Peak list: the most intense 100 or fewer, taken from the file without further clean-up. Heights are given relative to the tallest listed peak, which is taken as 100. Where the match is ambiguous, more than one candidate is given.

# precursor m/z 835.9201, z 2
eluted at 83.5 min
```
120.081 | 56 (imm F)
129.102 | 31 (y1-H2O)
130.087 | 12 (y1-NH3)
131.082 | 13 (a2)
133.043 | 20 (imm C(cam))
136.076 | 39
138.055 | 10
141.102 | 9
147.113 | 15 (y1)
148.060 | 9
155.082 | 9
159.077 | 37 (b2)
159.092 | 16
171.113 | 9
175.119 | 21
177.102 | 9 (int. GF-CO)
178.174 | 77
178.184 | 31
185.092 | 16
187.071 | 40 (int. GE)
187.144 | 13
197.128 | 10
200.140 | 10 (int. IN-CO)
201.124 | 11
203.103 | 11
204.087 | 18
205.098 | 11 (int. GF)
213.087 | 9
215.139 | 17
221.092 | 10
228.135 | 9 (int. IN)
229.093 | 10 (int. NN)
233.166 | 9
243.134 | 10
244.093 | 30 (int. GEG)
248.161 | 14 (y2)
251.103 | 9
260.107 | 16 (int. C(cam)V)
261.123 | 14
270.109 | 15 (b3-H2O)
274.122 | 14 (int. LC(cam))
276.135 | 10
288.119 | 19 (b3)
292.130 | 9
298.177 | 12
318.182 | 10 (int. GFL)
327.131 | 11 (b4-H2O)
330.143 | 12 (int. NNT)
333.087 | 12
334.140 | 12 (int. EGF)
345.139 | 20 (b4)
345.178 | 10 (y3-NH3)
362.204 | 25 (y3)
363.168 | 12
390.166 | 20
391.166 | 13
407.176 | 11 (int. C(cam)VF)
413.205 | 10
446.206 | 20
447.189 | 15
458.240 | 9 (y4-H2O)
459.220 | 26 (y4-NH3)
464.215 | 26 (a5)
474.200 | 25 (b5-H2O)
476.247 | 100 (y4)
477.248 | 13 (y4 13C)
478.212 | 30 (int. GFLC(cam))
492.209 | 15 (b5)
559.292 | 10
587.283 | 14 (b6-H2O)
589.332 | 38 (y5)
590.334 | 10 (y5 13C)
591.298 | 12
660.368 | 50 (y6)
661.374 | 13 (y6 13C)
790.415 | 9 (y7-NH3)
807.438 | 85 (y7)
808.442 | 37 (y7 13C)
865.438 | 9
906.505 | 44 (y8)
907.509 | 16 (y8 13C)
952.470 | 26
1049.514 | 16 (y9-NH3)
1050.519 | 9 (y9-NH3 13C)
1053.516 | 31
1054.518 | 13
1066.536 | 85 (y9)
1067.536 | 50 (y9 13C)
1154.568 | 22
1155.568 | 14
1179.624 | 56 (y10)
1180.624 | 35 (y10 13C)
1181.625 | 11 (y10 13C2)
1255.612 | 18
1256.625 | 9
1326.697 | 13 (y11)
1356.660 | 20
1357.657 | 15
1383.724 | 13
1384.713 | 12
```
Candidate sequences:
* TGEGFLC(cam)VFAINNTK (prob. 99%)
Precursor error: +7.3 ppm | Cleavages seen: 13 of 14 | Observed mass: 1669.826 Da

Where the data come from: Sample conditions: organism: Mus musculus; material: brain; treatment: untreated; extract: MAX glycopeptide enrichment. The protease here was trypsin. For these measurements the instrument was Orbitrap Fusion Lumos and fragmentation was done by HCD.